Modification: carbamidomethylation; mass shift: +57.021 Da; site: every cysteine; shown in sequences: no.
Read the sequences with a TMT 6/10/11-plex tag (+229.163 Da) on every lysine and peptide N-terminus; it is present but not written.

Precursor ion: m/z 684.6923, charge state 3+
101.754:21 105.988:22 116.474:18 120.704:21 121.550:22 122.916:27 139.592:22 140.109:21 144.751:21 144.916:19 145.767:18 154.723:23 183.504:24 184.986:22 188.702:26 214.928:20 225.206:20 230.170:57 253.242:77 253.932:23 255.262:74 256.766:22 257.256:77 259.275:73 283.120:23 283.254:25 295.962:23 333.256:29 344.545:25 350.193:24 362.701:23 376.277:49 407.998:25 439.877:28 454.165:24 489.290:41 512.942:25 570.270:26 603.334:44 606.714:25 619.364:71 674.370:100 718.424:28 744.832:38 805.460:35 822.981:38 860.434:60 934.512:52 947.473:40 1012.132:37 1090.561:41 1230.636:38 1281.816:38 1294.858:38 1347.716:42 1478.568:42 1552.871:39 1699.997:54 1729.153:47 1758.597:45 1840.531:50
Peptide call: TSANAADSATQSVNEK
Estimated confidence: 99%
Modified residues: only the fixed ones | Molecular formula: C78[13C]8H144N22[15N]2O33 | Explained intensity: 23% | Protein: Uncharacterized protein (MGAL_10B082197, A0A8B6H5M0) | Residues: 9-24 | Species: Mytilus galloprovincialis | Residues the ladder does not order: T1-A3, A6-D7, A9-Q11, S12-V13, N14-E15
Assigned peaks: cleaved tag at 230.170, y1 at 376.277, b3 at 489.290, b4 at 603.334, y3 at 619.364, b5 at 674.370, y5 at 805.460, b7 at 860.434, b8 at 947.473

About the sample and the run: The sample derives from Mytilus galloprovincialis. Sample details: run type: fraction series; material: gills; mixed conditions: control, solvent control (acetone) and TDCPP 10 µg/L at 7 and 28 days; extract: high pH reversed-phase peptide fraction; fraction: fraction 2. Enzyme used for proteolysis: trypsin. Instrument = LTQ Orbitrap Elite.